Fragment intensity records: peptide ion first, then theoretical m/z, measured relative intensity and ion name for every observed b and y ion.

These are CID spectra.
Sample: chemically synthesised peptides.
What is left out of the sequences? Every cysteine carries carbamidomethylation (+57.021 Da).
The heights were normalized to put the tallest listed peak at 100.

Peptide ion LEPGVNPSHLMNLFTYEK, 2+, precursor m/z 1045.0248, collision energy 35
340.187[1] [b(3)]
439.219[9] [y(3)]
466.235[1] [b(9)++]
496.277[8] [b(5)]
522.777[2] [b(10)++]
540.266[17] [y(4)]
588.298[1] [b(11)++]
610.320[11] [b(6)]
648.326[3] [y(10)++]
687.335[18] [y(5)]
691.842[3] [y(11)++]
707.372[1] [b(7)]
740.369[5] [y(12)++]
775.395[2] [b(14)++]
797.390[35] [y(13)++]
800.419[7] [y(6)]
825.919[3] [b(15)++]
846.924[5] [y(14)++]
875.435[8] [y(15)++]
931.463[10] [b(9)]
971.972[14] [b(17)++]
988.483[7] [y(17)++]
1158.586[23] [y(9)]
1175.588[9] [b(11)]
1289.631[6] [b(12)]
1295.645[16] [y(10)]
1382.677[6] [y(11)]
1402.715[14] [b(13)]
1479.730[100] [y(12)]
1549.783[17] [b(14)]
1593.773[37] [y(13)]
1650.831[5] [b(15)]
1692.841[1] [y(14)]
1749.863[3] [y(15)]
1813.894[4] [b(16)]
1846.916[6] [y(16)]
1942.937[2] [b(17)]

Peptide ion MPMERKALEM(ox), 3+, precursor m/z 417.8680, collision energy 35
166.053[1] [y(1)]
229.101[1] [b(2)]
295.096[1] [y(2)]
304.160[1] [y(5)++]
323.146[1] [b(5)++]
360.141[1] [b(3)]
382.210[1] [y(6)++]
387.193[1] [b(6)++]
446.731[1] [y(7)++]
479.217[1] [y(4)]
479.254[1] [b(8)++]
489.184[1] [b(4)]
512.252[3] [y(8)++]
543.775[3] [b(9)++]
560.778[100] [y(9)++]
607.312[1] [y(5)]
645.285[1] [b(5)]
763.413[1] [y(6)]
773.380[1] [b(6)]
844.417[1] [b(7)]
892.456[1] [y(7)]
957.501[1] [b(8)]

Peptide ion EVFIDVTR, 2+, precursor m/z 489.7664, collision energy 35
175.119[11] [y(1)]
229.118[11] [b(2)]
276.167[50] [y(2)]
302.177[1] [y(5)++]
375.235[100] [y(3)]
375.711[100] [y(6)++]
376.187[31] [b(3)]
425.245[1] [y(7)++]
490.262[1] [y(4)]
603.346[39] [y(5)]
604.298[10] [b(5)]
703.366[1] [b(6)]
750.414[45] [y(6)]
804.414[1] [b(7)]
849.483[1] [y(7)]

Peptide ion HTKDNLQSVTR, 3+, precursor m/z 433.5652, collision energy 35
138.587[1] [y(2)++]
175.119[4] [y(1)]
184.108[1] [b(3)++]
188.121[1] [y(3)++]
231.637[1] [y(4)++]
239.114[4] [b(2)]
276.167[10] [y(2)]
295.666[3] [y(5)++]
298.643[3] [b(5)++]
352.208[3] [y(6)++]
355.185[8] [b(6)++]
367.209[1] [b(3)]
375.235[15] [y(3)]
409.230[1] [y(7)++]
419.214[13] [b(7)++]
462.267[100] [y(4)]
482.236[2] [b(4)]
512.265[1] [b(9)++]
530.791[10] [y(9)++]
562.788[2] [b(10)++]
581.315[37] [y(10)++]
590.326[43] [y(5)]
596.279[3] [b(5)]
703.410[2] [y(6)]
709.363[4] [b(6)]
817.453[1] [y(7)]
837.421[1] [b(7)]
924.453[1] [b(8)]
932.480[2] [y(8)]

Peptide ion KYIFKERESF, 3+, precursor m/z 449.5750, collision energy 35
166.086[3] [y(1)]
203.128[1] [b(3)++]
253.118[1] [y(2)]
292.166[1] [b(2)]
334.156[1] [y(5)++]
340.710[1] [b(5)++]
382.161[1] [y(3)]
398.203[2] [y(6)++]
405.231[1] [b(6)++]
405.250[1] [b(3)]
471.738[8] [y(7)++]
528.280[27] [y(8)++]
538.262[4] [y(4)]
547.803[1] [b(8)++]
552.318[2] [b(4)]
609.811[100] [y(9)++]
667.305[8] [y(5)]
680.413[1] [b(5)]
795.400[2] [y(6)]
809.456[1] [b(6)]
942.468[2] [y(7)]
965.557[1] [b(7)]
1055.552[1] [y(8)]
1094.599[1] [b(8)]

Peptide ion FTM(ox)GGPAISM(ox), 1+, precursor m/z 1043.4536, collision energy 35
366.169[4] [y(3)]
396.159[7] [b(3)]
437.206[1] [y(4)]
453.180[1] [b(4)]
510.202[3] [b(5)]
534.259[27] [y(5)]
591.281[7] [y(6)]
607.254[1] [b(6)]
648.302[16] [y(7)]
678.292[16] [b(7)]
791.376[100] [b(8)]
795.338[14] [y(8)]
878.408[24] [b(9)]
896.385[1] [y(9)]

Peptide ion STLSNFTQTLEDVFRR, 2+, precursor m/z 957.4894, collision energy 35
302.171[1] [b(3)]
331.220[2] [y(2)]
389.203[2] [b(4)]
478.288[4] [y(3)]
503.246[2] [b(5)]
518.283[12] [y(8)++]
577.357[100] [y(4)]
582.312[2] [y(9)++]
650.314[8] [b(6)]
692.384[32] [y(5)]
706.370[18] [y(11)++]
751.362[4] [b(7)]
763.392[10] [y(12)++]
806.908[21] [y(13)++]
863.450[16] [y(14)++]
870.434[2] [b(15)++]
879.421[7] [b(8)]
913.973[13] [y(15)++]
934.510[13] [y(7)]
980.468[4] [b(9)]
1035.558[7] [y(8)]
1093.552[4] [b(10)]
1163.617[4] [y(9)]
1222.595[6] [b(11)]
1264.664[4] [y(10)]
1337.622[21] [b(12)]
1411.733[1] [y(11)]
1436.690[1] [b(13)]
1525.776[1] [y(12)]
1583.759[1] [b(14)]
1612.808[1] [y(13)]
1739.860[27] [b(15)]

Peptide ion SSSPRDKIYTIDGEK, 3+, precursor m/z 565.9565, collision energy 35
167.092[1] [y(3)++]
175.071[8] [b(2)]
224.606[1] [y(4)++]
258.132[5] [b(5)++]
262.103[2] [b(3)]
276.155[2] [y(2)]
281.148[1] [y(5)++]
315.646[2] [b(6)++]
333.177[56] [y(3)]
359.156[3] [b(4)]
379.693[4] [b(7)++]
413.203[13] [y(7)++]
436.235[62] [b(8)++]
448.204[48] [y(4)]
469.745[9] [y(8)++]
515.257[8] [b(5)]
517.767[30] [b(9)++]
561.288[4] [y(5)]
591.306[4] [y(10)++]
624.833[9] [b(11)++]
630.284[21] [b(6)]
662.336[87] [y(6)]
669.357[3] [y(11)++]
682.346[77] [b(12)++]
717.883[52] [y(12)++]
758.379[68] [b(7)]
761.399[63] [y(13)++]
775.378[29] [b(14)++]
804.915[7] [y(14)++]
825.399[100] [y(7)]
871.463[19] [b(8)]
938.483[12] [y(8)]
1034.526[2] [b(9)]
1135.574[1] [b(10)]
1181.605[1] [y(10)]
1248.658[1] [b(11)]

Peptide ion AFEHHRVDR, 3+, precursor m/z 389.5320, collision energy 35
145.577[1] [y(2)++]
175.119[16] [y(1)]
219.113[14] [b(2)]
243.111[5] [b(4)++]
273.161[9] [y(4)++]
290.146[2] [y(2)]
341.691[29] [y(5)++]
348.155[1] [b(3)]
389.691[4] [b(6)++]
410.220[35] [y(6)++]
439.225[3] [b(7)++]
474.742[100] [y(7)++]
485.214[15] [b(4)]
496.738[10] [b(8)++]
548.276[28] [y(8)++]
622.273[2] [b(5)]